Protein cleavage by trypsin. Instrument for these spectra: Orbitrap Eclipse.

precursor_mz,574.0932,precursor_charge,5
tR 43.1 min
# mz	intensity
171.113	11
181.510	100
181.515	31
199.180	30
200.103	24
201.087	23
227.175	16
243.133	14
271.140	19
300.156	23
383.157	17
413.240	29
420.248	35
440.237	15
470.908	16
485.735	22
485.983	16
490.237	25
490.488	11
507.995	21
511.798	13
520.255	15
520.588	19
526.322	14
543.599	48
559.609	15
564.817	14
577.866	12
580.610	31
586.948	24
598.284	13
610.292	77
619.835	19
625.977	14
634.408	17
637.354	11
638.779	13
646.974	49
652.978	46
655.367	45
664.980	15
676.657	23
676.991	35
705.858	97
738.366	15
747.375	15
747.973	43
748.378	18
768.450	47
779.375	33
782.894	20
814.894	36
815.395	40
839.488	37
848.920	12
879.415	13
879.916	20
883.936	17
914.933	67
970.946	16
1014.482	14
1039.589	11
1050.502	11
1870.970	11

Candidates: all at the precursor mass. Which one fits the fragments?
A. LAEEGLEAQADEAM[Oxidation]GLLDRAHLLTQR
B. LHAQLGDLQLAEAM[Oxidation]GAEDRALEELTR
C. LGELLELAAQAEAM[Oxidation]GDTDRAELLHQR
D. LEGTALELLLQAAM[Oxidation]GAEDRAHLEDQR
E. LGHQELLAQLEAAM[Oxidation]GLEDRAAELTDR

C, namely LGELLELAAQAEAM[Oxidation]GDTDRAELLHQR. Matches (b and y ions) = 1 for A, 1 for B, 21 for C, 2 for D and 1 for E.

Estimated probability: 99%
Peak annotations: 171.113 [b2]; 199.180 [int LL-CO]; 200.103 [int AQ]; 201.087 [int AE]; 227.175 [int LL]; 243.133 [int EL]; 271.140 [int AAQ]; 300.156 [b3]; 413.240 [b4]; 440.237 [y3]; 470.908 [y12 3+]; 511.798 [y8 2+]; 526.322 [b5]; 543.599 [y14 3+]; 610.292 [y16 3+]; 619.835 [y10 2+]; 637.354 [b6-H2O]; 652.978 [y17 3+]; 655.367 [b6]; 676.657 [y18 3+]; 676.991 [y18 3+ iso1]; 705.858 [y12 2+]; 747.375 [y13-CH4SO 2+]; 768.450 [b7]; 779.375 [y13 2+]; 782.894 [y14-CH4SO 2+]; 814.894 [y14 2+]; 815.395 [y14 2+ iso1]; 839.488 [b8]; 879.415 [y15 2+]; 879.916 [y15 2+ iso1]; 914.933 [y16 2+]; 1014.482 [y18 2+]